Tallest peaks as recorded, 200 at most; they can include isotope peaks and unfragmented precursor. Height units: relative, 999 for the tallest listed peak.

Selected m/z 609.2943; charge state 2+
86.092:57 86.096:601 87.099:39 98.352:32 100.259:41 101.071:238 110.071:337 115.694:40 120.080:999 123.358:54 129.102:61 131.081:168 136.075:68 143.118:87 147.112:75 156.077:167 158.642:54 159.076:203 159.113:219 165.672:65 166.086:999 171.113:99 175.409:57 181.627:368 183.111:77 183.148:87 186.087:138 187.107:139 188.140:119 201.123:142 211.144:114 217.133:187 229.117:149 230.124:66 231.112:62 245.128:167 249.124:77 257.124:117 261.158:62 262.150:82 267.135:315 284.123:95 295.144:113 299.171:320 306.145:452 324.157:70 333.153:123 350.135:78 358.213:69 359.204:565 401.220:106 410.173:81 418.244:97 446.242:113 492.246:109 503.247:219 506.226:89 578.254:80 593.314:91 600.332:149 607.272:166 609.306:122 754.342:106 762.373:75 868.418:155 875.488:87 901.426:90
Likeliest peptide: IGQFFDSVGTF (99%)
Mods: none | Chemical formula: C58H80N12O17 | Theoretical neutral mass: 1216.5764 Da | Mass error: -2.0 ppm | Matched intensity: 56% | Bond coverage: 7 of 10 | Residues whose order the peaks leave open: I1-G2, D6-V8
What each peak is: 166.086 y1, 120.080 imm F, 86.096 imm L/I, 306.145 y3-H2O, 299.171 b3, 267.135 y2, 101.071 imm Q, 159.113 int(SV-CO), 159.076 int(GT), 131.081 int(GT-CO), 607.272 y6-H2O, 187.107 int(SV), 186.087 int(GQ), 446.242 b4, 295.144 int(FF), 492.246 y5-H2O, 754.342 y7-H2O, 171.113 b2, 418.244 a4, 593.314 b5, 901.426 y8-H2O, 143.118 a2, 410.173 int(FFD), 350.135 int(FDS), 249.124 y2-H2O, 324.157 y3, 87.099 imm L/I iso1

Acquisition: Sampled organism(s): Arabidopsis thaliana. Proteins were cut into peptides with trypsin. Peptides were fragmented with HCD and the spectra were recorded on Orbitrap Fusion.